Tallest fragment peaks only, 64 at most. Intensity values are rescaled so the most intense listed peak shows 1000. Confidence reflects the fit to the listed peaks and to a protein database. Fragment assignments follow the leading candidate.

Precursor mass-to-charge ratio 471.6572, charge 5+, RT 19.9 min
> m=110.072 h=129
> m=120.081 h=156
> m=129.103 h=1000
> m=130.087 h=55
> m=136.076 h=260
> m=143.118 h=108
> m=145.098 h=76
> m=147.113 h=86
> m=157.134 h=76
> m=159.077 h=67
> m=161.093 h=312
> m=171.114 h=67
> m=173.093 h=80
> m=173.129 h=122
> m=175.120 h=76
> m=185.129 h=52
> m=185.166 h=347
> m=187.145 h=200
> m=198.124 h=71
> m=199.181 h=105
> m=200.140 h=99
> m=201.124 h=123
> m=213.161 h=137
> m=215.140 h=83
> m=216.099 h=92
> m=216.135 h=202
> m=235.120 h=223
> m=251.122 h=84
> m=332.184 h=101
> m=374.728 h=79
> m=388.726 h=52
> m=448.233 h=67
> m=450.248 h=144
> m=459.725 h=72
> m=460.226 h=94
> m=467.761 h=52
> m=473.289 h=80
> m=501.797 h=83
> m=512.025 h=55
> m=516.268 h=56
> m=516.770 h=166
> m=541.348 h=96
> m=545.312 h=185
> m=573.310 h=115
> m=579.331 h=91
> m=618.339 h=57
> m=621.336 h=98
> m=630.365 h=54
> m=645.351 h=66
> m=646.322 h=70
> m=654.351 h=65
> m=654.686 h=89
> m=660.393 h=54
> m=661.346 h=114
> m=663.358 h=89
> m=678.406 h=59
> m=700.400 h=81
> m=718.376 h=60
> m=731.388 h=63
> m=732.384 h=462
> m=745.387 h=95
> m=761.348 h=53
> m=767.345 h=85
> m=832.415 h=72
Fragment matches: 161.093 = y2+, 216.135 = b2+, 450.248 = b4+, 663.358 = b6+, 332.184 = b6++, 388.726 = b7++, 467.761 = b9++, 198.124 = b2-H2O+, 645.351 = b6-H2O+, 110.072 = imm H
Proposed sequence: SKPHVNIGTIGHVDHGKTTLTAA
Chance of being right: 90%
Molecular formula: C102H168N32O32 | Theoretical neutral mass: 2353.2502 Da | Bond coverage: 6 of 22 | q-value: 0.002 | Residues the ladder does not order: S1-K2, P3-H4, V5-N6, G8-T9, I10-T21

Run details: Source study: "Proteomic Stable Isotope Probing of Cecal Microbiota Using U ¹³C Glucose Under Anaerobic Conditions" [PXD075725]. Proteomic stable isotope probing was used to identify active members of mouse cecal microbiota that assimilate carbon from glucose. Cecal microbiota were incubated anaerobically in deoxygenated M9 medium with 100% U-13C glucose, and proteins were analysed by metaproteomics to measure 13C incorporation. Experimental condition: organism: mouse cecal microbiota; treatment: 100% U-13C glucose labelling; medium: deoxygenated M9 medium with 0.3 g/L sodium thioglycolate; setting: anaerobic incubation. The protein sample was treated with trypsin for digestion. Run on Orbitrap Fusion Lumos, fragmented with HCD.